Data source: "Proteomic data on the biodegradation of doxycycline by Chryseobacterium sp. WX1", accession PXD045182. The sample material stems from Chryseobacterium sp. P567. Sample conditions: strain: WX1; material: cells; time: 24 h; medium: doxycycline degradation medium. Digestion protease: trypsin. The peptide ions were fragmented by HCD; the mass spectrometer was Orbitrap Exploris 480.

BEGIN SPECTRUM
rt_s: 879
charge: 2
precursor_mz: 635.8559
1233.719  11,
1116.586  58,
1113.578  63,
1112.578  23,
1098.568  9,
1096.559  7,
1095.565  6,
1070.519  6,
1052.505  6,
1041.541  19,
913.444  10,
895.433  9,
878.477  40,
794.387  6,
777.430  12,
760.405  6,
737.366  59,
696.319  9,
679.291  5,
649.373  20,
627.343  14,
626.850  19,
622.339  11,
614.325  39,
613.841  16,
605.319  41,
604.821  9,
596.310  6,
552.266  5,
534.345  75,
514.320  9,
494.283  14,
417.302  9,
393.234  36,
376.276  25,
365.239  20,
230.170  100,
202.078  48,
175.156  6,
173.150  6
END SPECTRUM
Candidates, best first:
- (tmt)-YTQDGTK(tmt) (confident, 99%)
Modified residues: a TMT 6/10/11-plex tag on the N-terminus and a TMT 6/10/11-plex tag on K7
Formula: C50[13C]8H93N11[15N]2O18
Calculated monoisotopic mass: 1269.6971 Da
Error: +0.1 ppm
Matched intensity: 57%
Backbone bonds with an ion: 6 of 6
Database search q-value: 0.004
Stretches of unproven order: none
Fragment ions:
tag ion	230.17
a1	365.24
y1	376.28
b1	393.23
b2	494.28
y3	534.35
b3-NH3	605.32
b3	622.34
parent-H2O 2+	626.85
parent-NH3 2+	627.34
y4	649.37
b4	737.37
y5-NH3	760.41
y5	777.43
b5	794.39
y6	878.48
b6	895.43